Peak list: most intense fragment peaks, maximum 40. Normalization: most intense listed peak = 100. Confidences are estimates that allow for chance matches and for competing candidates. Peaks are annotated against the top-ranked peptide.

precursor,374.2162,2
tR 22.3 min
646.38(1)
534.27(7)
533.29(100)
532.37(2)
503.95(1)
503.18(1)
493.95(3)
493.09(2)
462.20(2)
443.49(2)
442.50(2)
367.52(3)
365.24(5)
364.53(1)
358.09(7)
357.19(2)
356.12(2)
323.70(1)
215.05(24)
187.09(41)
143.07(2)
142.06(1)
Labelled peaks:
a2 187.09
b2 215.05
prec-H2O^2 365.24
y4 462.20
y5 533.29
y5+i 534.27
Putative IDs:
- TIADSIK (very likely, 95%)
Modified residues: none
Chemical formula: C32H58N8O12
Mass error: +0.6 ppm
Explained intensity: 85%
Cleavages seen: 2 of 6
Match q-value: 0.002
Measured neutral mass: 746.418 Da
Order not shown by the fragments: T1-I2, D4-K7

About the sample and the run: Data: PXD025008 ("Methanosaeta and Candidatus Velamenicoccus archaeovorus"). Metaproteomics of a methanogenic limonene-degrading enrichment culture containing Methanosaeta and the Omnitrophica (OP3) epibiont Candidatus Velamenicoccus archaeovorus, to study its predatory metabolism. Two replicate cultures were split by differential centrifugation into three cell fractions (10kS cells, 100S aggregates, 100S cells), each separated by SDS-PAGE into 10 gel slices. Experimental condition: run type: fraction series; organism: Methanosaeta and Candidatus Velamenicoccus archaeovorus (enrichment culture); material: cells; medium: methanogenic medium with limonene as carbon source; extract: 10 000 S pellet (10kS cells); fraction: gel slice 02. The proteins underwent trypsin digestion. The mass spectrometer used was LTQ Orbitrap Velos, with CID as the fragmentation method. Fragment masses are of low resolution, good to about 0.5 m/z.